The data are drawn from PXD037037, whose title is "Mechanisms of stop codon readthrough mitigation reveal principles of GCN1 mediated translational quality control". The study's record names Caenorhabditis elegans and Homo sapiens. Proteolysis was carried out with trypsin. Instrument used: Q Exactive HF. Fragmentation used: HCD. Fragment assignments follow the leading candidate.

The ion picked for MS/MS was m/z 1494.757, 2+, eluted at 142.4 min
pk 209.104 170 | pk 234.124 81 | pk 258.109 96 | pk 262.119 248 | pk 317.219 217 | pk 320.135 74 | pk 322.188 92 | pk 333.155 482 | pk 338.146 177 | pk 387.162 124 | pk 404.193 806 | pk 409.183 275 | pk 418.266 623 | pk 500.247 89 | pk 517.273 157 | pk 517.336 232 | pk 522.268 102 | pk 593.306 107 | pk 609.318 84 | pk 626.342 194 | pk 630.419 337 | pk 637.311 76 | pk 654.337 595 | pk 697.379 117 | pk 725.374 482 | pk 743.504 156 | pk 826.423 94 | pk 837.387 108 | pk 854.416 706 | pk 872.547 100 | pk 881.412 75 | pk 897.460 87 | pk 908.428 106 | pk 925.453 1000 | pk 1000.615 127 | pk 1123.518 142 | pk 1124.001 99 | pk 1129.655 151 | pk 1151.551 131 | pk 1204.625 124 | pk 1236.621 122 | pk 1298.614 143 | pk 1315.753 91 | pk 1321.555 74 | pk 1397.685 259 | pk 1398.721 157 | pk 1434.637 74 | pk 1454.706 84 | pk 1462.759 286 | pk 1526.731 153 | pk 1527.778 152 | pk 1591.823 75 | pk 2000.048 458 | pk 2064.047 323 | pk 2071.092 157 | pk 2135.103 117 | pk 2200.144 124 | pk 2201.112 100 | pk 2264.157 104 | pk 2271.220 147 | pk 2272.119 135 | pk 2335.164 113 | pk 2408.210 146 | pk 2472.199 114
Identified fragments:
  317.219 y3 +GIK
  418.266 y4 +T
  517.336 y5 +V
  630.419 y6 +L
  743.504 y7 +I
  872.547 y8 +E
  1129.655 y10 +EQ
  1315.753 y12 +SV
  1591.823 y14 +EM[Oxidation]
  2064.047 y18
  2135.103 y19 +A
  2264.157 y20 +E
  2335.164 y21 +A
  1236.621 y22^2 +H
  262.119 b2 +NF
  333.155 b3 +A
  404.193 b4 +A
  517.273 b5 +I
  654.337 b6 +H
  725.374 b7 +A
  854.416 b8 +E
  925.453 b9 +A
  1151.551 b11 +PE
  1298.614 b12 +F
  1397.685 b13 +V
  1526.731 b14 +E
  837.387 b15^2 +M[Oxidation]
  1123.518 b20^2
  2472.199 b22 +IL
  2000.048 y18-64
  2071.092 y19-64
  2200.144 y20-64
  1204.625 y22-64^2
  500.247 b5-17
  637.311 b6-17
  908.428 b9-17
  234.124 a2
  626.342 a6
  697.379 a7
  826.423 a8
  897.460 a9
  1462.759 precursor-64^2
  209.104 internal HA
  258.109 internal EQ
  320.135 internal HAE-18
  322.188 internal AIH
  338.146 internal HAE
  409.183 internal HAEA
Putative peptide: NFAAIHAEAPEFVEM[Oxidation]SVEQEILVTGIK
Certainty: very high, 99%
Next best: none close
Modifications: oxidation on M15
Molecular formula: C134H210N32O43S
Calculated mass: 2987.4950 Da
Explained intensity: 86%
Backbone bonds with an ion: 20 of 26
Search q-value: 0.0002
Source protein: ATP synthase subunit beta, mitochondrial (atp-2, P46561)
Protein positions: 171-197
Observed mass: 2987.499 Da